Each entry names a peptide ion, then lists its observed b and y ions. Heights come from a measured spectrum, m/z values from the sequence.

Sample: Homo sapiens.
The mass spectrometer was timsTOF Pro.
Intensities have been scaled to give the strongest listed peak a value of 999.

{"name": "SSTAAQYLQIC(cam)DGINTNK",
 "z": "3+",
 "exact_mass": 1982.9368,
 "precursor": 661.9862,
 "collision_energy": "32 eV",
 "MZ": [261.156, 347.156, 362.203, 418.193, 461.208, 476.246, 517.750, 546.252, 589.330, 638.322, 646.352, 709.315, 761.379, 822.399, 921.409, 1034.494, 1162.552, 1275.636, 1395.621],
 "i": [527, 397, 447, 571, 534, 335, 503, 496, 254, 341, 348, 714, 335, 143, 999, 248, 230, 360, 267],
 "ann": ["y2", "b4", "y3", "b5", "y8(2+)", "y4", "y9(2+)", "b6", "y5", "y11(2+)", "y6", "b7", "y7", "b8", "y8", "y9", "y10", "y11", "b13"]}

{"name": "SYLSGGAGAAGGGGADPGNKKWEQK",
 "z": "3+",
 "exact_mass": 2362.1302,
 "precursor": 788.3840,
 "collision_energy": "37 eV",
 "MZ": [251.103, 364.187, 404.214, 557.804, 590.293, 718.388, 800.397, 823.382, 835.394, 864.427, 928.456, 956.967, 1000.483, 1057.025, 1114.600],
 "i": [688, 814, 646, 655, 621, 428, 470, 999, 571, 697, 369, 814, 411, 361, 462],
 "ann": ["b2", "b3", "y3", "y9(2+)", "y4", "y5", "y16(2+)", "b20(2+)", "b10", "y18(2+)", "y20(2+)", "y21(2+)", "y22(2+)", "y23(2+)", "y9"]}

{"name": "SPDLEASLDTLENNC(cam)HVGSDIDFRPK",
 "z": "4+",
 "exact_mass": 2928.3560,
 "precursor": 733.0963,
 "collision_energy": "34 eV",
 "MZ": [542.246, 613.283, 700.315, 829.889, 928.426, 950.952, 1001.476, 1029.474, 1034.526, 1058.990, 1133.595, 1194.566],
 "i": [530, 999, 246, 692, 269, 584, 423, 615, 353, 730, 69, 323],
 "ann": ["b5", "b6", "b7", "y14(2+)", "b9", "y16(2+)", "y17(2+)", "b10", "y9", "y18(2+)", "y10", "y21(2+)"]}

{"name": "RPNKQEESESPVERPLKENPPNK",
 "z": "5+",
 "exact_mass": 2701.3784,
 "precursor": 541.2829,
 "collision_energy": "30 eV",
 "MZ": [254.161, 358.208, 368.204, 377.204, 441.725, 455.261, 496.299, 549.762, 593.278, 624.358, 698.347, 710.899, 753.400, 759.425, 969.475, 1003.027, 1036.579],
 "i": [450, 621, 557, 521, 963, 678, 999, 500, 763, 585, 614, 378, 143, 920, 342, 642, 407],
 "ann": ["b2", "y3", "b3", "b6(2+)", "b7(2+)", "y4", "b4", "b9(2+)", "b10(2+)", "b5", "y6", "y12(2+)", "b6", "y13(2+)", "b8", "b17(2+)", "y9"]}

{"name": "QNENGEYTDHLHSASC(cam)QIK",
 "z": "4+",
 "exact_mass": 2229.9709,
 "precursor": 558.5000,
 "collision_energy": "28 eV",
 "MZ": [318.163, 372.151, 397.197, 465.727, 543.216, 548.286, 635.318, 648.312, 672.258, 698.836, 706.355, 719.803, 763.319, 780.367, 793.387, 873.399, 936.369, 1180.589],
 "i": [999, 621, 549, 557, 492, 278, 321, 571, 350, 642, 143, 564, 357, 571, 207, 685, 64, 143],
 "ann": ["y5(2+)", "b3", "y7(2+)", "y8(2+)", "b5", "y4", "y5", "y11(2+)", "b6", "y12(2+)", "y6", "b12(2+)", "b13(2+)", "y13(2+)", "y7", "y15(2+)", "b8", "y10"]}

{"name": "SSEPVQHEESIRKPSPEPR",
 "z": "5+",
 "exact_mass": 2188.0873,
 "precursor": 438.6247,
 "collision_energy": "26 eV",
 "MZ": [272.172, 401.214, 498.267, 585.299, 648.357, 682.352, 690.331, 810.447, 845.437, 846.421],
 "i": [919, 767, 575, 767, 747, 747, 605, 636, 706, 999],
 "ann": ["y2", "y3", "y4", "y5", "y11(2+)", "y6", "b12(2+)", "y7", "y14(2+)", "b15(2+)"]}

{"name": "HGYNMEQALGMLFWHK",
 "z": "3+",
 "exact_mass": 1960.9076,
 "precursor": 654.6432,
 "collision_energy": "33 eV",
 "MZ": [284.172, 366.642, 430.671, 431.226, 459.736, 466.190, 470.251, 472.194, 516.278, 551.243, 551.797, 603.234, 617.319, 730.404, 732.277, 839.879, 860.336, 861.444, 908.408, 918.465, 931.373, 1031.550, 1044.457, 1101.478, 1102.587],
 "i": [139, 282, 275, 178, 214, 787, 362, 175, 189, 264, 143, 325, 171, 162, 473, 341, 321, 241, 148, 999, 328, 121, 230, 130, 80],
 "ann": ["y2", "b6(2+)", "b7(2+)", "y6(2+)", "y7(2+)", "b8(2+)", "y3", "b4", "y8(2+)", "b10(2+)", "y9(2+)", "b5", "y4", "y5", "b6", "b14(2+)", "b7", "y6", "b15(2+)", "y7", "b8", "y8", "b9", "b10", "y9"]}

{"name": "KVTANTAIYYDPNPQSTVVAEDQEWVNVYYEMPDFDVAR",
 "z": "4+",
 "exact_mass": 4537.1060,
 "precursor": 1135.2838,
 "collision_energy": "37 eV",
 "MZ": [246.156, 345.224, 410.203, 460.251, 475.724, 540.245, 563.301, 607.320, 615.346, 620.814, 621.777, 669.340, 686.383, 703.308, 722.347, 726.362, 752.842, 799.467, 809.864, 819.400, 838.918, 859.398, 882.434, 932.957, 950.440, 952.438, 962.531, 982.492, 1032.026, 1067.544, 1079.483, 1125.594, 1132.066, 1189.579, 1238.542, 1240.621, 1242.546, 1288.076, 1318.130, 1405.609, 1451.717, 1504.678],
 "i": [318, 216, 382, 314, 344, 170, 511, 170, 299, 223, 333, 193, 170, 227, 534, 257, 484, 541, 397, 999, 148, 34, 314, 367, 522, 231, 170, 238, 507, 79, 310, 189, 170, 379, 163, 132, 318, 132, 216, 178, 178, 42],
 "ann": ["y2", "y3", "y7(2+)", "y4", "y8(2+)", "y9(2+)", "b10(2+)", "y5", "b6", "b11(2+)", "y10(2+)", "b12(2+)", "b7", "y11(2+)", "y6", "b13(2+)", "y12(2+)", "b8", "y13(2+)", "y7", "b15(2+)", "y14(2+)", "b16(2+)", "b17(2+)", "y8", "y15(2+)", "b9", "b18(2+)", "b19(2+)", "b20(2+)", "y9", "b10", "b21(2+)", "b22(2+)", "y20(2+)", "b11", "y10", "y21(2+)", "b24(2+)", "y11", "b13", "y12"]}

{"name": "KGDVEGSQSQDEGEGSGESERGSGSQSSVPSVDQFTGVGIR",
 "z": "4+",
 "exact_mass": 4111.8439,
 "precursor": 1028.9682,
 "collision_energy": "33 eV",
 "MZ": [501.314, 602.362, 638.338, 992.516, 1074.949, 1275.669],
 "i": [736, 637, 999, 714, 823, 637],
 "ann": ["y5", "y6", "y12(2+)", "y9", "b21(2+)", "y12"]}

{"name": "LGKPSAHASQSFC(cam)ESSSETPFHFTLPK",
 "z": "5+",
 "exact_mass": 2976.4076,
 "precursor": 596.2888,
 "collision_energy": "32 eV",
 "MZ": [244.166, 346.198, 357.250, 381.716, 396.261, 425.233, 445.250, 458.297, 489.262, 493.777, 532.778, 554.330, 605.366, 652.338, 691.389, 695.854, 739.370, 742.425, 762.426, 986.546, 1064.548],
 "i": [298, 434, 675, 727, 298, 350, 403, 539, 403, 366, 131, 555, 241, 999, 763, 555, 194, 214, 120, 293, 288],
 "ann": ["y2", "b7(2+)", "y3", "b8(2+)", "b4", "b9(2+)", "y7(2+)", "y4", "b10(2+)", "y8(2+)", "b11(2+)", "b6", "y5", "y11(2+)", "b7", "y12(2+)", "y13(2+)", "y6", "b8", "y8", "b11"]}